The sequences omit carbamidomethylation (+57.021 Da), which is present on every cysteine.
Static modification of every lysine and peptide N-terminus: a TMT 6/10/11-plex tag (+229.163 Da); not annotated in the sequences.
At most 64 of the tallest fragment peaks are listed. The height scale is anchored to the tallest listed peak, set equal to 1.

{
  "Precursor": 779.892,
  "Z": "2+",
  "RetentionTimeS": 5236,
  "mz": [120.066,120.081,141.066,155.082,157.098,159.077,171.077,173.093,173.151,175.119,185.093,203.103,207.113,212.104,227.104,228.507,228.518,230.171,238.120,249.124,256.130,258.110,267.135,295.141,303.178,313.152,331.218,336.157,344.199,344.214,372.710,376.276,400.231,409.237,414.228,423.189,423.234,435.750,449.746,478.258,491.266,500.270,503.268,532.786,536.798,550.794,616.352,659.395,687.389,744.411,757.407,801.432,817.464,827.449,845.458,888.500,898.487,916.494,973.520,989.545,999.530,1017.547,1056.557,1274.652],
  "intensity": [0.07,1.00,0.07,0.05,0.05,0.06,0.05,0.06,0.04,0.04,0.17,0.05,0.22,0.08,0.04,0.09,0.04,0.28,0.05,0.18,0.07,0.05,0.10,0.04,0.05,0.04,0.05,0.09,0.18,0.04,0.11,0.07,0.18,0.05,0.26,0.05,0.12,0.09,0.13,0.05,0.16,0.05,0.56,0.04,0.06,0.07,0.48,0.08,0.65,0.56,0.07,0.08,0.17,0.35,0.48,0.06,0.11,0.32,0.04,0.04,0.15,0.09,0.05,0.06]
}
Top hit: TGDLAGTATTSSFT
Confidence in the match: very strong, 99%
Runners-up: nothing close
Modified residues: only the fixed ones | Theoretical neutral mass: 1557.7725 Da | Backbone bonds with an ion: 10 of 13 | Source protein: Isocitrate dehydrogenase [NAD] subunit 2, mitochondrial (IDH2, P28241) | Location: 349-362 | Species: Saccharomyces cerevisiae | Neutral mass: 1557.769 Da | Order not shown by the fragments: G2-D3, T10-S12
Ion assignments: 120.07 -> y1; 120.08 -> imm(F); 141.07 -> internal-GT-H2O; 155.08 -> internal-TA-H2O; 159.08 -> internal-GT; 173.09 -> internal-TA; 185.09 -> internal-TT-H2O; 203.10 -> internal-TT; 230.17 -> tag ion; 249.12 -> y2-H2O; 267.14 -> y2; 331.22 -> b1; 336.16 -> y3-H2O; 423.19 -> y4-H2O; 503.27 -> b3; 616.35 -> b4; 659.40 -> a5; 687.39 -> b5; 744.41 -> b6; 817.46 -> a7; 827.45 -> b7-H2O; 845.46 -> b7; 888.50 -> a8; 898.49 -> b8-H2O; 916.49 -> b8; 989.55 -> a9; 999.53 -> b9-H2O; 1017.55 -> b9; 1274.65 -> b12-H2O

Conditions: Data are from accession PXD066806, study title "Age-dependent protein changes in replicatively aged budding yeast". The sample analysed here came from Saccharomyces cerevisiae. Sample details: strain: BY4743 (diploid); material: isolated nuclei. Cleavage enzyme: trypsin. Tandem mass spectra were obtained on Q Exactive.